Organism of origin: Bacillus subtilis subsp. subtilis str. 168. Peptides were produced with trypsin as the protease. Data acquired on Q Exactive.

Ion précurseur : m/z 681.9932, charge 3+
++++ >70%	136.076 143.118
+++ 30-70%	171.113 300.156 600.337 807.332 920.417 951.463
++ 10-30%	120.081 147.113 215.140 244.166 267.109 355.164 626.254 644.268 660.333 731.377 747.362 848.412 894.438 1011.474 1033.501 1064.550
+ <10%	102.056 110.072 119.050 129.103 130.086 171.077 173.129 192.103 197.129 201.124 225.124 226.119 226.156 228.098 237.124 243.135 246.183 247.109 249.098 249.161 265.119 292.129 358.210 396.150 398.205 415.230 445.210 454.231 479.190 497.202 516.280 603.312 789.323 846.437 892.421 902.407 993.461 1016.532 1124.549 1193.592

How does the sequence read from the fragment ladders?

With a charge of 3+, the precursor at m/z 681.9932 amounts to 2042.958 Da as a neutral molecule.

y series read C-terminus first; origin at water plus a proton (19.018):
y1 147.113: +128.095 = K
y2 244.166: +97.053 = P
y3 358.210: +114.044 = N
y4 415.230: +57.020 = G
y5 516.280: +101.050 = T
y6 603.312: +87.032 = S
y7 660.333: +57.021 = G
y8 747.362: +87.029 = S
y9 848.412: +101.050 = T
y10 1011.474: +163.062 = Y
From the end of the y ladder to the whole peptide (MH+): 1032.49 = a gap of unknown composition

Reading from the N-terminal end, the b series starts at a proton (1.007):
b2 267.109: +266.102 = a gap, perhaps E + H
b3 396.150: +129.041 = E
b4 497.202: +101.052 = T
b5 644.268: +147.066 = F
b6 807.332: +163.064 = Y
b7 920.417: +113.085 = L/I
b8 1033.501: +113.084 = L/I

What the steps support is [gap 266.102]ETFYLLYTSGSTGNPK; they leave the rest open. L = Leu or Ile.

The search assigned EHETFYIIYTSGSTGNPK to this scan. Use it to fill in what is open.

The gap of 266.102 is EH, calculated 266.102.
Its calculated mass is 2042.959 Da, and the precursor gives 2042.958.

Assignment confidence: confident
Labelled peaks:
m/z 102.056: a1
m/z 110.072: immonium H
m/z 120.081: immonium F
m/z 129.103: y1-H2O
m/z 130.086: y1-NH3
m/z 136.076: immonium Y
m/z 147.113: y1
m/z 226.156: y2-H2O
m/z 237.124: internal YT-CO
m/z 244.166: y2
m/z 247.109: internal YT-H2O
m/z 249.098: b2-H2O
m/z 265.119: internal YT
m/z 267.109: b2
m/z 358.210: y3
m/z 396.150: b3
m/z 398.205: y4-NH3
m/z 415.230: y4
m/z 479.190: b4-H2O
m/z 497.202: b4
m/z 516.280: y5
m/z 603.312: y6
m/z 626.254: b5-H2O
m/z 644.268: b5
m/z 660.333: y7
m/z 747.362: y8
m/z 789.323: b6-H2O
m/z 807.332: b6
m/z 848.412: y9
m/z 892.421: a7
m/z 902.407: b7-H2O
m/z 920.417: b7
m/z 993.461: y10-H2O
m/z 1011.474: y10
m/z 1033.501: b8